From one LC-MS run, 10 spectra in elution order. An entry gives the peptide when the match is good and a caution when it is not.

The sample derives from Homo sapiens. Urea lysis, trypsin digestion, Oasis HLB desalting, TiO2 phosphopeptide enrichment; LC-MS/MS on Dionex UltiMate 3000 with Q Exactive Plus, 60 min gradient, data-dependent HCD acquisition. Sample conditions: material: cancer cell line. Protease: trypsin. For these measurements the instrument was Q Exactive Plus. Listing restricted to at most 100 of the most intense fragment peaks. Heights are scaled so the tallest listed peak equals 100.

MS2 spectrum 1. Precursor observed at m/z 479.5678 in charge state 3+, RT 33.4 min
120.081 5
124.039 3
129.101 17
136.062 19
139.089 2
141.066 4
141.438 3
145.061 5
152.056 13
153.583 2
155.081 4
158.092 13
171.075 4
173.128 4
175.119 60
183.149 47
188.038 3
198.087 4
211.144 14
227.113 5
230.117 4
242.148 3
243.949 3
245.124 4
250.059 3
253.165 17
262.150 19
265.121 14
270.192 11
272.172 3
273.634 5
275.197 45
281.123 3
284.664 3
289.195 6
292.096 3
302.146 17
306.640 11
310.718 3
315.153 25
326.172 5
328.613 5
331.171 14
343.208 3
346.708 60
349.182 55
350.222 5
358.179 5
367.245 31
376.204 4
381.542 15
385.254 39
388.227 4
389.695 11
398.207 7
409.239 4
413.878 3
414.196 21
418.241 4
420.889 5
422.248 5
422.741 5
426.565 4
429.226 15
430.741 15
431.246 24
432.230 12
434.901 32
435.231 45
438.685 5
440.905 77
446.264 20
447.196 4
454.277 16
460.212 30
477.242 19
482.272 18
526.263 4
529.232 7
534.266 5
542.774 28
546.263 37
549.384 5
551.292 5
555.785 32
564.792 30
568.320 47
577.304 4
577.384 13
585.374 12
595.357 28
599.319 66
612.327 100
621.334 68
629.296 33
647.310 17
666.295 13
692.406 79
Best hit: PLRPLDTS[+79.9663]QSSR
Confidence: strong
Other candidates: PLRPLDT[+79.9663]SQSSR [very weak]
The peaks do not settle the modification site.
Annotated peaks under the best match: 175.119 = y_1, 262.150 = y_2, 349.182 = y_3, 477.242 = y_4, 211.144 = b_2, 367.245 = b_3, 577.384 = b_5, 289.195 = b_5 2+, 692.406 = b_6, 346.708 = b_6 2+, 158.092 = y_1-NH3, 245.124 = y_2-NH3, 331.171 = y_3-H2O, 460.212 = y_4-NH3, 230.117 = y_4-H2O 2+, 546.263 = y_5-H3PO4, 273.634 = y_5-H3PO4 2+, 647.310 = y_6-H3PO4, 564.792 = y_10-H3PO4 2+, 621.334 = y_11-H3PO4 2+, 350.222 = b_3-NH3, 388.227 = b_7-H2O 2+, 183.149 = a_2, 549.384 = a_5, 326.172 = PLD internal, 482.272 = RPLD internal

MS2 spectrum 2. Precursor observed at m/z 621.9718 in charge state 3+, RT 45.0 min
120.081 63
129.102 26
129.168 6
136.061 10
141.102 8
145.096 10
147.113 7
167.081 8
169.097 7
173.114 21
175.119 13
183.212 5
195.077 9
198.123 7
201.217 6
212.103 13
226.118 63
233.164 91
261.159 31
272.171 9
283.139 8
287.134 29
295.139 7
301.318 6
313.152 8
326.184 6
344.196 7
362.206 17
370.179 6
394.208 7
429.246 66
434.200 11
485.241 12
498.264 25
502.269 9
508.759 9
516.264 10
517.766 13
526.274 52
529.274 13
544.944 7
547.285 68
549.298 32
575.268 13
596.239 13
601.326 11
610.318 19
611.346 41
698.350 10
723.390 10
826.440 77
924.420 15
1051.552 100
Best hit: FITANPAPQSQLS[+79.9663]PNAK
Confidence: very strong
Other candidates: none
Annotated peaks: 147.113 = y_1, 429.246 = y_4, 596.239 = y_5, 924.420 = y_8, 575.268 = y_10 2+, 261.159 = b_2, 362.206 = b_3, 547.285 = b_5, 129.102 = y_1-H2O, 498.264 = y_5-H3PO4, 611.346 = y_6-H3PO4, 826.440 = y_8-H3PO4, 1051.552 = y_10-H3PO4, 526.274 = y_10-H3PO4 2+, 610.318 = y_12-H3PO4 2+, 344.196 = b_3-H2O, 529.274 = b_5-H2O, 698.350 = b_7-NH3, 233.164 = a_2, 141.102 = PA-CO internal, 169.097 = PA internal, 198.123 = PQ-CO internal, 212.103 = NP internal, 226.118 = PQ internal, 283.139 = ANP internal, 287.134 = TAN internal, 295.139 = PQS-H2O internal, 313.152 = PQS internal, 394.208 = PAPQ internal, 120.081 = imm. F

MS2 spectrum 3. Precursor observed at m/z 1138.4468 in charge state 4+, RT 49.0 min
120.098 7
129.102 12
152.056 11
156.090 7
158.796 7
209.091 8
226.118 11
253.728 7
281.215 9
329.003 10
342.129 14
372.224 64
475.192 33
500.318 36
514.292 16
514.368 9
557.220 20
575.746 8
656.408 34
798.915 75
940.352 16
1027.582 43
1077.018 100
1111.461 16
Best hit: EPGS[+79.9663]GTES[+79.9663]DTS[+79.9663]PDFHNQENEPSQEDPEDLDGSVQGVKPQK
Confidence: very weak
Other candidates: EPGS[+79.9663]GTESDT[+79.9663]S[+79.9663]PDFHNQENEPSQEDPEDLDGSVQGVKPQK [very weak]; EPGS[+79.9663]GT[+79.9663]ESDTS[+79.9663]PDFHNQENEPSQEDPEDLDGSVQGVKPQK [very weak]; EPGSGT[+79.9663]ES[+79.9663]DTS[+79.9663]PDFHNQENEPSQEDPEDLDGSVQGVKPQK [very weak]
The peaks do not settle the modification site.
Annotated peaks under the best match: 372.224 = y_3, 500.318 = y_4, 656.408 = y_6, 1027.582 = y_10, 514.292 = y_10 2+, 798.915 = y_15 2+, 1077.018 = y_20 2+, 129.102 = y_1-H2O, 209.091 = b_2-H2O, 226.118 = PQ internal, 342.129 = EDP internal, 557.220 = PSQED internal

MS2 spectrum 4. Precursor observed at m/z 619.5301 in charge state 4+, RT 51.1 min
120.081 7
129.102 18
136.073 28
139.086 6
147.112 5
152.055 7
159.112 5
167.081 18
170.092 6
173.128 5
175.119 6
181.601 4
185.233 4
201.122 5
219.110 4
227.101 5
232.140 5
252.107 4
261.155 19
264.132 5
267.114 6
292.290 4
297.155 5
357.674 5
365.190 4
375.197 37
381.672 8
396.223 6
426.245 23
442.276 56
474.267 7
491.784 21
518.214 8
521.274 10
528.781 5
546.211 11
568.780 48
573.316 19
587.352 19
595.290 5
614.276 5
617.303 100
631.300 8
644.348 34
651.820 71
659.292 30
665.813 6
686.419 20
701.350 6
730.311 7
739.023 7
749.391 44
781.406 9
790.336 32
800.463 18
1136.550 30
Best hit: YMNHIMVSVS[+79.9663]PPEEHAMPIGR
Confidence: very strong
Other candidates: none
Annotated peaks: 175.119 = y_1, 232.140 = y_2, 442.276 = y_4, 573.316 = y_5, 644.348 = y_6, 781.406 = y_7, 1136.550 = y_10, 568.780 = y_10 2+, 617.303 = y_11 2+, 546.211 = b_4, 659.292 = b_5, 790.336 = b_6, 651.820 = y_12-H3PO4 2+, 701.350 = y_13-H3PO4 2+, 267.114 = a_2, 518.214 = a_4, 631.300 = a_5, 227.101 = PE internal, 252.107 = NH internal, 365.190 = NHI internal, 136.073 = imm. Y

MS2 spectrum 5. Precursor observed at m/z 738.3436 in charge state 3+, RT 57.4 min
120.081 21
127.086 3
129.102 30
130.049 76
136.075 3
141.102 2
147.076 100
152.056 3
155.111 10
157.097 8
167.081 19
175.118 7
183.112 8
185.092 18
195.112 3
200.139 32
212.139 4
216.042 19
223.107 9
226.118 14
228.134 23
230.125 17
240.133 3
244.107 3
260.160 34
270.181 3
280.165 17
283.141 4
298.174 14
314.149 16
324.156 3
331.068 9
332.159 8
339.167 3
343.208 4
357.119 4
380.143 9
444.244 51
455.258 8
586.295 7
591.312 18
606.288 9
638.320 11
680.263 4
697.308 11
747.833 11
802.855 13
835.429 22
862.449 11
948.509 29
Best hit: KTPQGPPEIYS[+79.9663]DTQFPSLQ
Confidence: weak
Other candidates: KTPQGPPEIY[+79.9663]SDTQFPSLQ [weak]
The peaks do not settle the modification site.
Annotated peaks under the best match: 147.076 = y_1, 260.160 = y_2, 444.244 = y_4, 591.312 = y_5, 455.258 = b_4, 228.134 = b_4 2+, 835.429 = b_8, 948.509 = b_9, 697.308 = b_12 2+, 747.833 = b_13 2+, 130.049 = y_1-NH3, 212.139 = b_2-H2O, 802.855 = b_14-H2O 2+, 157.097 = PS-CO internal, 167.081 = PS-H2O internal, 185.092 = PS internal, 195.112 = PP internal, 226.118 = PQ internal, 280.165 = PSL-H2O internal, 283.141 = PQG internal, 298.174 = PSL internal, 314.149 = FPS-H2O internal, 324.156 = PPE internal, 331.068 = YS[+79.9663] internal, 332.159 = FPS internal, 606.288 = PQGPPE internal, 120.081 = imm. F, 136.075 = imm. Y

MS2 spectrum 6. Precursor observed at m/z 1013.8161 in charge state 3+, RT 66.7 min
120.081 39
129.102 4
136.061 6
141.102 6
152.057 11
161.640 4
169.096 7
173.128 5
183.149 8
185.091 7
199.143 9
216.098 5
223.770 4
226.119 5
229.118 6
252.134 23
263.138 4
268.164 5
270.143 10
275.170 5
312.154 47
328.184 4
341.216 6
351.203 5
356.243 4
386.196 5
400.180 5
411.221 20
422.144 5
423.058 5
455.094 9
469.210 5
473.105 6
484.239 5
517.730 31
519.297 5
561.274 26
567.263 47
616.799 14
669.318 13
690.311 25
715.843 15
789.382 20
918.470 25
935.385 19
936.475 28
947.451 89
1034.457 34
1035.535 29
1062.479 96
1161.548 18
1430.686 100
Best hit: SPSQS[+79.9663]SLPAVVVETFPATVN[+0.9840]GTVEGGSGAGR
Confidence: strong
Other candidates: none
Annotated peaks: 561.274 = y_7, 690.311 = y_8, 789.382 = y_9, 947.451 = y_11, 1062.479 = y_12, 1161.548 = y_13, 1430.686 = y_16, 715.843 = y_16 2+, 185.091 = b_2, 400.180 = b_4, 935.385 = b_9, 1034.457 = b_10, 386.196 = y_9-H2O 2+, 669.318 = b_7-H3PO4, 936.475 = b_10-H3PO4, 1035.535 = b_11-H3PO4, 141.102 = PA-CO internal, 169.096 = PA internal, 199.143 = VV internal, 216.098 = SQ internal, 229.118 = VE internal, 252.134 = PAT-H2O internal, 268.164 = PAV internal, 270.143 = PAT internal, 328.184 = VVE internal, 484.239 = PATVN[+0.9840] internal, 120.081 = imm. F

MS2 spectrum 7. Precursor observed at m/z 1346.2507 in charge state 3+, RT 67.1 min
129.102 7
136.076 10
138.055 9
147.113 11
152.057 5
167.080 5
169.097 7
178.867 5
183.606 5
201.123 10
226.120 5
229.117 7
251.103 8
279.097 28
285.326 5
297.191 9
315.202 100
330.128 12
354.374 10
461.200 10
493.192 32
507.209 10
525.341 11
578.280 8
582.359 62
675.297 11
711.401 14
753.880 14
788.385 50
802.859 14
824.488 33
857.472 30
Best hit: YDVDLSLTTQDTEHDMVISTS[+79.9663]PS[+79.9663]GGSEADIEGPLPAK isolated at M+1
Confidence: very weak
Other candidates: YDVDLSLTTQDTEHDMVISTS[+79.9663]PSGGS[+79.9663]EADIEGPLPAK isolated at M+1 [very weak]; YDVDLSLTTQDTEHDMVIS[+79.9663]TSPSGGS[+79.9663]EADIEGPLPAK isolated at M+1 [very weak]; YDVDLSLTTQDTEHDMVIS[+79.9663]TSPS[+79.9663]GGSEADIEGPLPAK isolated at M+1 [very weak]
The peaks do not settle the modification site.
Annotated peaks under the best match: 147.113 = y_1, 315.202 = y_3, 525.341 = y_5, 582.359 = y_6, 711.401 = y_7, 824.488 = y_8, 802.859 = y_16 2+, 279.097 = b_2, 493.192 = b_4, 129.102 = y_1-H2O, 201.123 = y_2-NH3, 297.191 = y_3-H2O, 753.880 = y_16-H3PO4 2+, 675.297 = b_6-H2O, 788.385 = b_7-H2O, 251.103 = a_2, 169.097 = PA internal, 229.117 = DL internal, 330.128 = DVD internal, 136.076 = imm. Y

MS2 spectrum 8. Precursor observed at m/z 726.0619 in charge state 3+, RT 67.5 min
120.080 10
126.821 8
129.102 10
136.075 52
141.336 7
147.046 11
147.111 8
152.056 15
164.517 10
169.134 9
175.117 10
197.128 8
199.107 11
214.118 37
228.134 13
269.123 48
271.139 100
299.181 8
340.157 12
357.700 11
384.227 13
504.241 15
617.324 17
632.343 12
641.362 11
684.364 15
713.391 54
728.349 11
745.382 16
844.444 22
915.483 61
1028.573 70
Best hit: [+43.0058]-LGGLTQAPGNPVLAVQINQDK
Confidence: strong
Other candidates: none
Annotated peaks: 147.111 = y_1, 504.241 = y_4, 617.324 = y_5, 745.382 = y_6, 844.444 = y_7, 915.483 = y_8, 1028.573 = y_9, 214.118 = b_2, 271.139 = b_3, 384.227 = b_4, 684.364 = b_7, 728.349 = y_6-NH3, 129.102 = a_1, 169.134 = PV-CO internal, 197.128 = PV internal, 228.134 = VQ internal, 269.123 = PGN internal, 340.157 = APGN internal

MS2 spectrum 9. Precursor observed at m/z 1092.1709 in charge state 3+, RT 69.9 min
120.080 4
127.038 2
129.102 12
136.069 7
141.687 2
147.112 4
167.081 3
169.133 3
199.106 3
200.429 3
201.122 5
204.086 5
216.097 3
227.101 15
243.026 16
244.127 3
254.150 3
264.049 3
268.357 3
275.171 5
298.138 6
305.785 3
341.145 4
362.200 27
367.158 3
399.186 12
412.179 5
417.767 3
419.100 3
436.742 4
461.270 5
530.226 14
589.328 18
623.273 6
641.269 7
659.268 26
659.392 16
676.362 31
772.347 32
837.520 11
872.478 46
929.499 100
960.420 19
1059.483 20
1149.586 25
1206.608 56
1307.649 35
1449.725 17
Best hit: SLS[+79.9663]EMEIGMVVGGPEASAAATGGYGPVSGAVSGAK
Confidence: strong
Other candidates: S[+79.9663]LSEMEIGMVVGGPEASAAATGGYGPVSGAVSGAK [very weak]
The peaks do not settle the modification site.
Annotated peaks under the best match: 147.112 = y_1, 275.171 = y_3, 362.200 = y_4, 461.270 = y_5, 589.328 = y_7, 676.362 = y_8, 872.478 = y_10, 436.742 = y_10 2+, 929.499 = y_11, 1149.586 = y_13, 1206.608 = y_14, 1307.649 = y_15, 1449.725 = y_17, 201.122 = b_2, 129.102 = y_1-H2O, 399.186 = b_4-H3PO4, 530.226 = b_5-H3PO4, 659.268 = b_6-H3PO4, 772.347 = b_7-H3PO4, 960.420 = b_9-H3PO4, 1059.483 = b_10-H3PO4, 199.106 = PE-CO internal, 216.097 = TGG internal, 227.101 = PE internal, 244.127 = AAT internal, 254.150 = GPV internal, 298.138 = PEA internal, 341.145 = GGPE internal

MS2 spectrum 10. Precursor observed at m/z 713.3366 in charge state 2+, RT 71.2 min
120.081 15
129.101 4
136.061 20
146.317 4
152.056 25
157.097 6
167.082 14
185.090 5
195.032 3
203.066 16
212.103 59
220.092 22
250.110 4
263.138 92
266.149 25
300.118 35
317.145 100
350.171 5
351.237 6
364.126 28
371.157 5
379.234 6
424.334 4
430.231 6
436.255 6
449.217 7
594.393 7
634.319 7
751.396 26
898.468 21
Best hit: S[+79.9663]PVIGSEVFLPNS
Confidence: very strong
Other candidates: none
Annotated peaks: 220.092 = y_2, 317.145 = y_3, 430.231 = y_4, 364.126 = b_3, 203.066 = y_2-NH3, 300.118 = y_3-NH3, 167.082 = b_2-H3PO4, 266.149 = b_3-H3PO4, 379.234 = b_4-H3PO4, 436.255 = b_5-H3PO4, 751.396 = b_8-H3PO4, 898.468 = b_9-H3PO4, 212.103 = PN internal, 120.081 = imm. F